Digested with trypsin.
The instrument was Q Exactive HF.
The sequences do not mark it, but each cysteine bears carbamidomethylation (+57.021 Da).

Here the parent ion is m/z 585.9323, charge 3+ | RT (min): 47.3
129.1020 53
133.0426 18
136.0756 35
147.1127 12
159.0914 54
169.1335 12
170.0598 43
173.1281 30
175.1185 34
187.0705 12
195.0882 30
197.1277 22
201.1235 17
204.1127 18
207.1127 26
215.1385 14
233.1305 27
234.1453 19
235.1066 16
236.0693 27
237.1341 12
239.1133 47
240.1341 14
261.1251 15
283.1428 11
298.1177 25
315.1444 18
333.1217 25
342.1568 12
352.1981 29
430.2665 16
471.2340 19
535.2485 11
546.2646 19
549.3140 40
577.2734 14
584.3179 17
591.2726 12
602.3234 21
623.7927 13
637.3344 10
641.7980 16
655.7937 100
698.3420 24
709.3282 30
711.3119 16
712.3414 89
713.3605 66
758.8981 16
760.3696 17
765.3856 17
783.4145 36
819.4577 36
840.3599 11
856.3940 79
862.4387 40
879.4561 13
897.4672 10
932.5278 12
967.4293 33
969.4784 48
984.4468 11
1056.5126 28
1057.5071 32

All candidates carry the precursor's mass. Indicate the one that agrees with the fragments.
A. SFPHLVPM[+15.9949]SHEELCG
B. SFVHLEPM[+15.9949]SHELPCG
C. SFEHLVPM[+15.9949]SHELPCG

B, i.e. SFVHLEPM[+15.9949]SHELPCG. How many b and y ions match? 2 for A, 9 for B and 7 for C.

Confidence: strong
Ions assigned: imm. C(cam) at 133.0426 | a2 at 207.1127 | b2 at 235.1066 | y2 at 236.0693 | y3 at 333.1217 | b4 at 471.2340 | b5 at 584.3179 | b10++ at 591.2726 | b11++ at 655.7937 | int(PM[+15.9949]SHEL) at 711.3119 | b12++ at 712.3414 | b6 at 713.3605